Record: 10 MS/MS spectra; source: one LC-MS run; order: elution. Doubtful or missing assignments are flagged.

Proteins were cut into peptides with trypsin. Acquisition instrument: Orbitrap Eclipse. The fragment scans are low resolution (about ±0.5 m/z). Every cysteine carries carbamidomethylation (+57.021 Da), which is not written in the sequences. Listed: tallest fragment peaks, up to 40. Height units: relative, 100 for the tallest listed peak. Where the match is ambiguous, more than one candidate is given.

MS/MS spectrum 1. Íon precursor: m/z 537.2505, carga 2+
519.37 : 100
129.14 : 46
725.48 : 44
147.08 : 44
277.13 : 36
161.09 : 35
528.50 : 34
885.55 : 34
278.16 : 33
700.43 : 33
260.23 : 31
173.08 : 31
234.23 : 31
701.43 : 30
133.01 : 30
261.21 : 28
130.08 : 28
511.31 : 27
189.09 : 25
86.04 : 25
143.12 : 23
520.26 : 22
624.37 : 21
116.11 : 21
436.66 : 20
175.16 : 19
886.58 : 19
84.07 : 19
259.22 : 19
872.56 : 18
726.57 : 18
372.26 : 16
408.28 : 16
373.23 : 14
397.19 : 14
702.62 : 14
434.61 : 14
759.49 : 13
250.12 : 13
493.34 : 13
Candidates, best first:
* STCTINYSK (confidence 90%)
Calculated mass: 1072.4859 Da | Precursor neutral mass: 1072.486 Da | Stretches of unproven order: S1-T2
Peak assignments:
147.08 → y1
234.23 → y2
397.19 → y3
511.31 → y4
624.37 → y5
725.48 → y6
885.55 → y7
189.09 → b2
129.14 → y1-H2O
493.34 → y4-H2O
161.09 → a2
528.50 → p-H2O²⁺
86.04 → imm. L/I
726.57 → y6 M+1
886.58 → y7 M+1

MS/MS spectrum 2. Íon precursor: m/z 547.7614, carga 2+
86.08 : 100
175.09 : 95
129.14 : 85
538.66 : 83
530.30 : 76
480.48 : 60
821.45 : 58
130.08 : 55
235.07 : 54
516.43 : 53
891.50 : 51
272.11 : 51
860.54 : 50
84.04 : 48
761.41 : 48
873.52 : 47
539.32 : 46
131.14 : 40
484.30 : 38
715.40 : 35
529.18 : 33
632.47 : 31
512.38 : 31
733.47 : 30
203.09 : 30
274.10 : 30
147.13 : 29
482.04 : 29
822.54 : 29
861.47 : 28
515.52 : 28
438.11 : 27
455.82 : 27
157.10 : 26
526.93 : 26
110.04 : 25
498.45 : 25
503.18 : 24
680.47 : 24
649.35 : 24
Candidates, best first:
* SM(+15.99)VEEGTGLR (confidence 90%)
Calculated mass: 1093.5074 Da | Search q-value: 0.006 | Precursor neutral mass: 1093.508 Da | Stretches of unproven order: S1-M2, T7-L9
Peak assignments:
175.09 → y1
503.18 → y5
632.47 → y6
761.41 → y7
860.54 → y8
235.07 → b2
649.35 → b6
157.10 → y1-H2O
538.66 → p-H2O²⁺
86.08 → imm. L/I
861.47 → y8 M+1

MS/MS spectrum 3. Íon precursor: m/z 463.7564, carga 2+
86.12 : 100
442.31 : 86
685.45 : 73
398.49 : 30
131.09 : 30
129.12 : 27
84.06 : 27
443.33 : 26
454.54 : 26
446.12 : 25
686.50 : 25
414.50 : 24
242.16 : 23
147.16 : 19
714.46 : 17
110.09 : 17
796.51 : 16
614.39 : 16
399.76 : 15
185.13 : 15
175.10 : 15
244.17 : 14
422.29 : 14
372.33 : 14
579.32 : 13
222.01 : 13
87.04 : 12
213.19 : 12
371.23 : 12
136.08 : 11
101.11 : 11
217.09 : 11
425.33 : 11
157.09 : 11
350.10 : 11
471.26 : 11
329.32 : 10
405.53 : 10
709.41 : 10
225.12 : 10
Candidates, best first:
* IQAGDPVAR (confidence 80%)
Precursor neutral mass: 925.498 Da
Peak assignments:
175.10 → y1
442.31 → y4
614.39 → y6
685.45 → y7
242.16 → b2
157.09 → y1-H2O
425.33 → y4-NH3
398.49 → y8-H2O²⁺
225.12 → b2-NH3
443.33 → y4 M+1
686.50 → y7 M+1

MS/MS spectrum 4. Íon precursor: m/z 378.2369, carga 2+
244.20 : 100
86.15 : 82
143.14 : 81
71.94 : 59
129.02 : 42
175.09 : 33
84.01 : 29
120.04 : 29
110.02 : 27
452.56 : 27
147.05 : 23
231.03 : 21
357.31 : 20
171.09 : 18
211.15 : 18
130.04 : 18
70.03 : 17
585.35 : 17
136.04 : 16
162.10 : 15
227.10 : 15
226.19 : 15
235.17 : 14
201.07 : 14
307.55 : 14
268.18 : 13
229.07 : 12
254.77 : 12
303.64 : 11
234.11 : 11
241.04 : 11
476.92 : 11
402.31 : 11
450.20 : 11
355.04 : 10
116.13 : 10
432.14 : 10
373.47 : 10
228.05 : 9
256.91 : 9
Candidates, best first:
* AVEVLPK (confidence 90%)
Calculated mass: 754.4589 Da | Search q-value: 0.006 | Precursor neutral mass: 754.459 Da | Stretches of unproven order: A1-V2, E3-V4
Peak assignments:
147.05 → y1
244.20 → y2
357.31 → y3
585.35 → y5
171.09 → b2
129.02 → y1-H2O
226.19 → y2-H2O
227.10 → y2-NH3
143.14 → a2
70.03 → imm. P
71.94 → imm. V
86.15 → imm. L/I

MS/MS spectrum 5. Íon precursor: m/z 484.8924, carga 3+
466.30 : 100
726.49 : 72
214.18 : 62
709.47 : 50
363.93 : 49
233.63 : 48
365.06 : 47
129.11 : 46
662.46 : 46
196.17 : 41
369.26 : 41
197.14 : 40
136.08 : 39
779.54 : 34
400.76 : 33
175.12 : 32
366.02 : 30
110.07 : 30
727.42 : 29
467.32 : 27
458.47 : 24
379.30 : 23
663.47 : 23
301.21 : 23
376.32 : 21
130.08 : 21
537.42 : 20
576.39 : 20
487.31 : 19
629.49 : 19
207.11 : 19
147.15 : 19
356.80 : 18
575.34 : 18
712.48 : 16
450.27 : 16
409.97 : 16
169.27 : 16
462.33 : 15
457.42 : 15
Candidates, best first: unknown
Precursor neutral mass: 1451.655 Da

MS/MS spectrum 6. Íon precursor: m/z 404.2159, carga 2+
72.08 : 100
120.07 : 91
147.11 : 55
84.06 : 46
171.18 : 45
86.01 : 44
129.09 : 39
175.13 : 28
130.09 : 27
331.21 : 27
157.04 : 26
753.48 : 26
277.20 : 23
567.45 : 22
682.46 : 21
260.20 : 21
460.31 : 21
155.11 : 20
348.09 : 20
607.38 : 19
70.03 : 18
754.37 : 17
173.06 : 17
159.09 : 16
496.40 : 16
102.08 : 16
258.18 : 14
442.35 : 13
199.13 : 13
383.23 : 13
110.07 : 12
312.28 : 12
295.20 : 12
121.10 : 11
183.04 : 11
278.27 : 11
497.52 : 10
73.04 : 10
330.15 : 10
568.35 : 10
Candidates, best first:
* EAFEAIK (confidence 85%)
* EAFEALK (confidence 10%)
Calculated mass: 806.4174 Da | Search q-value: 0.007 | Precursor neutral mass: 806.417 Da | Stretches of unproven order: E1-A2
Peak assignments for the first candidate:
147.11 → y1
260.20 → y2
331.21 → y3
460.31 → y4
607.38 → y5
348.09 → b3
129.09 → y1-H2O
183.04 → b2-H2O
330.15 → b3-H2O
102.08 → a1
173.06 → a2
86.01 → imm. L/I
120.07 → imm. F

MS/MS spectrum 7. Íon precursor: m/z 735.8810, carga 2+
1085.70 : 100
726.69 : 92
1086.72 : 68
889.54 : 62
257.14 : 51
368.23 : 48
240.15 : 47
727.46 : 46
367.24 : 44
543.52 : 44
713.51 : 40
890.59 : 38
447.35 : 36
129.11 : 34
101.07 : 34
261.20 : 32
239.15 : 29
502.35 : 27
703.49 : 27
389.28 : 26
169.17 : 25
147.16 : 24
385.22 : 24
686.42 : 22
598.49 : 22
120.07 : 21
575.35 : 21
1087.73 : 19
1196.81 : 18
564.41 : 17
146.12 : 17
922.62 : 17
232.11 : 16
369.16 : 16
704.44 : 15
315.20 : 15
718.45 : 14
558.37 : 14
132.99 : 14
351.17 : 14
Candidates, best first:
* QQQPVWQQSVGGK isolated at M+1 (confidence 90%)
Calculated mass: 1468.7423 Da | Precursor neutral mass: 1469.747 Da (M+1 peak) | Stretches of unproven order: P4-V5, S9-V10
Peak assignments:
147.16 → y1
261.20 → y3
447.35 → y5
575.35 → y6
703.49 → y7
889.54 → y8
1085.70 → y10
543.52 → y10²⁺
257.14 → b2
385.22 → b3
129.11 → y1-H2O
558.37 → y6-NH3
686.42 → y7-NH3
598.49 → y11-H2O²⁺
239.15 → b2-H2O
240.15 → b2-NH3
367.24 → b3-H2O
368.23 → b3-NH3
564.41 → b5-NH3
101.07 → a1
726.69 → p-H2O²⁺
369.16 → b3-NH3 M+1
704.44 → y7 M+1
890.59 → y8 M+1
1086.72 → y10 M+1

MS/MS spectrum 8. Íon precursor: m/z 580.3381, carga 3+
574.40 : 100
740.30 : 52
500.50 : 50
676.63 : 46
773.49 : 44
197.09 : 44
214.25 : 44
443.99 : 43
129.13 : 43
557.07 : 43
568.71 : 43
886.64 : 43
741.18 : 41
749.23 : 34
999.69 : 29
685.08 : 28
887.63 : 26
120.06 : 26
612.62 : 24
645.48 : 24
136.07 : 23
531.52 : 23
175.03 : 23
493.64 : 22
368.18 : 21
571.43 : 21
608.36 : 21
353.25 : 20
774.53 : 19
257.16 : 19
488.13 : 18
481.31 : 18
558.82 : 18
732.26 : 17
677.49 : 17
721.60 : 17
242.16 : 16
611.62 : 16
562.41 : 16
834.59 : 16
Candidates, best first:
* QIQQQILLQNKVER isolated at M+1 (confidence 90%)
Calculated mass: 1736.9897 Da | Precursor neutral mass: 1737.992 Da (M+1 peak) | Stretches of unproven order: Q1-I2, N10-R14
Peak assignments:
645.48 → y5
773.49 → y6
886.64 → y7
443.99 → y7²⁺
999.69 → y8
500.50 → y8²⁺
557.07 → y9²⁺
685.08 → y11²⁺
749.23 → y12²⁺
242.16 → b2
353.25 → b3-NH3
481.31 → b4-NH3
608.36 → b5-H2O
834.59 → b7-H2O
214.25 → a2
574.40 → p-H2O³⁺
774.53 → y6 M+1
887.63 → y7 M+1

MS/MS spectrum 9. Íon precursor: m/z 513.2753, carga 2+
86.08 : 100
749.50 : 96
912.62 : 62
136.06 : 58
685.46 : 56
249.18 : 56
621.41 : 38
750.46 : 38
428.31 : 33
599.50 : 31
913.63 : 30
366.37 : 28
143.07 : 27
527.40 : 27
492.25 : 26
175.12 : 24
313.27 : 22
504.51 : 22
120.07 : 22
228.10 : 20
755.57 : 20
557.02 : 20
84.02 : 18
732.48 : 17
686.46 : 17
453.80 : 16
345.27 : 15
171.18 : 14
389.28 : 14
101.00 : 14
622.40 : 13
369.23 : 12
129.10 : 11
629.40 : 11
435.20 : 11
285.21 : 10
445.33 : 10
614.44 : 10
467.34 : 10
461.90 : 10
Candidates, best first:
* LYQEFGIR (confidence 95%)
Calculated mass: 1024.5342 Da | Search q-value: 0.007 | Precursor neutral mass: 1024.536 Da | Stretches of unproven order: G6-I7
Peak assignments:
175.12 → y1
345.27 → y3
492.25 → y4
621.41 → y5
749.50 → y6
912.62 → y7
732.48 → y6-NH3
249.18 → a2
504.51 → p-H2O²⁺
120.07 → imm. F
136.06 → imm. Y
622.40 → y5 M+1
750.46 → y6 M+1
913.63 → y7 M+1

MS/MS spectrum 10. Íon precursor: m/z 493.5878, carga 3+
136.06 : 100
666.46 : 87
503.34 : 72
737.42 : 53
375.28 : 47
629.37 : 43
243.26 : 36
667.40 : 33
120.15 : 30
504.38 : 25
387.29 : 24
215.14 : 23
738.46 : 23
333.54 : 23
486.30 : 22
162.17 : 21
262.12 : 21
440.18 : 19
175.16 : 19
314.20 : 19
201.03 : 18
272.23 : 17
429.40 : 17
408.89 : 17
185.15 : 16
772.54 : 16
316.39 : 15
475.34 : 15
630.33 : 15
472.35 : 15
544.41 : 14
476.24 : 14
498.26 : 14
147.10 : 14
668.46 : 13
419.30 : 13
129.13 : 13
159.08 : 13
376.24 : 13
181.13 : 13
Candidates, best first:
* LEAAEDIAYQLSR (confidence 99%)
Calculated mass: 1477.7413 Da | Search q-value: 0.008 | Precursor neutral mass: 1477.742 Da | Stretches of unproven order: L1-E2, A4-D6
Peak assignments:
175.16 → y1
262.12 → y2
375.28 → y3
503.34 → y4
666.46 → y5
737.42 → y6
243.26 → b2
314.20 → b3
629.37 → b6
215.14 → a2
486.30 → y4-NH3 or a5
136.06 → imm. Y
376.24 → y3 M+1
504.38 → y4 M+1
630.33 → b6 M+1
667.40 → y5 M+1
738.46 → y6 M+1